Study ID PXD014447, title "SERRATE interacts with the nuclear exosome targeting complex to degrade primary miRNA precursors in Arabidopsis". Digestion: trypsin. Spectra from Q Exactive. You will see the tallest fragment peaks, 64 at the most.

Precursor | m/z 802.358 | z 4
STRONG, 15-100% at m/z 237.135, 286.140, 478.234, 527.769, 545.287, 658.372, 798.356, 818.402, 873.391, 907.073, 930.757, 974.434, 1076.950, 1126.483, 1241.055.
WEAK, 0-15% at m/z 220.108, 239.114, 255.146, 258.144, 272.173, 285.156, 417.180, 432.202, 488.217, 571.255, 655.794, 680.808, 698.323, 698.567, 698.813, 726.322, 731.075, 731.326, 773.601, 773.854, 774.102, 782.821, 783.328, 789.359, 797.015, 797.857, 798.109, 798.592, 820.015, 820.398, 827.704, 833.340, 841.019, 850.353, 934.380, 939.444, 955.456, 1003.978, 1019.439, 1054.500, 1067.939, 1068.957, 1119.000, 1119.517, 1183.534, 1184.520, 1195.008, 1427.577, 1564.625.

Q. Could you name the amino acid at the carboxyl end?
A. The residue is arginine (R).

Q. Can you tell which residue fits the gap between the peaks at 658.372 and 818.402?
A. The residue mass of cysteine (C) with carbamidomethylation is 160.031, which matches the gap of 160.030.

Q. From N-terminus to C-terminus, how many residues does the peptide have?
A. Its length is 27 residues.

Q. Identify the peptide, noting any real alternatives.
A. {"DGLMATHDEETENFFRGSDVHC[+57.0215]ILC[+57.0215]PR": "99%"}

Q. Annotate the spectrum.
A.
int(VH): 237.135
int(TH): 239.114
y2-NH3: 255.146
a3: 258.144
y2: 272.173
b3: 286.140
b4: 417.180
y3: 432.202
y7²⁺: 478.234
b5: 488.217
y8²⁺: 527.769
y4: 545.287
b6-H2O: 571.255
y5: 658.372
b7: 726.322
y24⁴⁺: 731.075
y24⁴⁺ isotope: 731.326
y26⁴⁺: 773.601
y26⁴⁺ isotope: 773.854
y26⁴⁺ 2nd isotope: 774.102
y19³⁺: 789.359
b21³⁺: 797.015
parent-H2O⁴⁺: 797.857
parent-NH3⁴⁺: 798.109
parent-NH3⁴⁺ isotope: 798.356
y6: 818.402
y20³⁺: 827.704
b22³⁺: 850.353
y21³⁺: 873.391
y22³⁺: 907.073
y23³⁺: 930.757
y15²⁺: 939.444
y7: 955.456
y24³⁺: 974.434
y16²⁺: 1003.978
b18²⁺: 1019.439
y17²⁺: 1054.500
b19-H2O²⁺: 1067.939
b19²⁺: 1076.950
y18²⁺: 1119.000
b20²⁺: 1126.483
y19²⁺: 1183.534
b21²⁺: 1195.008
y20²⁺: 1241.055